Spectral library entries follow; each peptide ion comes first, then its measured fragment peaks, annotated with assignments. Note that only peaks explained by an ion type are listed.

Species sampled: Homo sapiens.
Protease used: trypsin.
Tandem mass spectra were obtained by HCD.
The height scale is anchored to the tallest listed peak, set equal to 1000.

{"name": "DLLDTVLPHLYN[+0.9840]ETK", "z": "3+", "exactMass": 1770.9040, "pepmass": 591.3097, "mass_to_charge": [110.07, 129.10, 130.09, 136.08, 147.11, 199.07, 201.12, 217.08, 229.12, 235.12, 248.16, 298.14, 312.15, 314.21, 316.15, 330.17, 342.20, 348.20, 359.19, 377.21, 429.23, 453.22, 501.75, 558.29, 626.29, 655.29, 658.35, 715.86, 755.34, 768.38, 772.40, 772.91, 905.44, 984.47, 985.46, 1002.49, 1115.58, 1214.64], "ab": [36, 61, 45, 15, 87, 28, 1000, 60, 377, 69, 91, 180, 53, 15, 119, 86, 43, 24, 13, 13, 69, 30, 104, 36, 28, 55, 28, 44, 29, 78, 37, 43, 52, 30, 10, 449, 74, 12], "ion": ["H immonium", "y1-H2O", "y1-NH3", "Y immonium", "y1", "internal DT-H2O", "a2", "internal DT", "b2", "internal PH", "y2", "internal DTV-H2O", "internal LDT-H2O", "a3", "internal DTV", "internal LDT", "b3", "internal LPH", "y3-H2O", "y3", "internal LDTV", "y7++", "y8++", "y9++", "internal PHLYN[+0.9840]", "y5", "y11++", "y12++", "internal PHLYN[+0.9840]E", "y6", "y13++", "y13++ iso1", "y7", "y8-H2O", "y8-NH3", "y8", "y9", "y10"]}
Reliability: secure, 99%

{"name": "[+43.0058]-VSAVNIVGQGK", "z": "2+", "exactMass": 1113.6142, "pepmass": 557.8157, "mass_to_charge": [129.10, 130.09, 143.08, 147.11, 159.08, 186.09, 186.12, 187.11, 200.14, 202.12, 204.13, 212.10, 214.12, 228.13, 230.11, 240.13, 258.14, 283.14, 285.16, 301.15, 314.18, 315.17, 327.20, 332.19, 372.19, 389.21, 400.22, 488.28, 601.37, 698.38, 715.41, 814.48, 972.54], "ab": [293, 164, 574, 115, 99, 76, 146, 128, 144, 91, 394, 605, 280, 224, 335, 184, 208, 1000, 104, 468, 143, 158, 242, 238, 288, 860, 140, 862, 215, 138, 451, 252, 273], "ion": ["y1-H2O", "y1-NH3", "b1", "y1", "internal SA", "internal GQ", "y2-H2O", "y2-NH3", "internal NI-CO", "a2", "y2", "b2-H2O", "internal VN", "internal NI", "b2", "internal SAV-H2O", "internal SAV", "b3-H2O", "internal AVN", "b3", "y3-H2O", "y3-NH3", "internal VNI", "y3", "y4-NH3", "y4", "b4", "y5", "y6", "y7-NH3", "y7", "y8", "y10"]}
Reliability: secure, 99%

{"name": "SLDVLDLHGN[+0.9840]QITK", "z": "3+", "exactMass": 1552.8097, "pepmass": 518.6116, "mass_to_charge": [110.07, 129.10, 130.09, 147.11, 173.13, 187.11, 201.12, 215.10, 229.12, 230.15, 248.16, 251.15, 316.15, 328.19, 361.25, 387.22, 399.71, 415.22, 443.21, 456.25, 479.26, 489.30, 513.77, 528.30, 570.31, 604.33, 619.84, 661.35, 668.35, 668.85, 677.36, 780.40, 798.41, 911.50, 1026.53, 1139.61], "ab": [14, 34, 18, 38, 1000, 88, 218, 89, 22, 14, 74, 20, 115, 41, 25, 17, 17, 12, 77, 34, 11, 39, 28, 12, 74, 18, 61, 145, 18, 21, 322, 12, 118, 36, 45, 17], "ion": ["H immonium", "y1-H2O", "y1-NH3", "y1", "a2", "internal DV-CO", "b2", "internal DV", "internal LD", "y2-H2O", "y2", "internal LH", "b3", "internal LDV", "y3", "a4", "y7++", "b4", "internal DVLD", "y8++", "internal LDLH", "y4", "y9++", "b5", "y10++", "y5", "y11++", "y6", "y12-H2O++", "y12-NH3++", "y12++", "y7-H2O", "y7", "y8", "y9", "y10"]}
Reliability: probable, 95%

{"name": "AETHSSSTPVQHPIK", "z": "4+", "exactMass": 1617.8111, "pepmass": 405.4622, "mass_to_charge": [101.07, 102.06, 110.07, 129.10, 130.09, 147.11, 173.09, 201.09, 273.50, 325.19, 357.25, 365.20, 409.75, 462.25, 494.31, 538.30, 605.35, 622.37, 721.44, 818.49], "ab": [241, 496, 1000, 554, 414, 672, 747, 310, 142, 165, 658, 130, 570, 253, 170, 428, 185, 274, 219, 329], "ion": ["Q immonium", "E immonium", "H immonium", "y1-H2O", "y1-NH3", "y1", "a2", "b2", "y7+++", "internal PVQ", "y3", "internal VQH", "y7++", "internal PVQH", "y4", "y10-H2O++", "y5-NH3", "y5", "y6", "y7"]}
Reliability: secure, 99%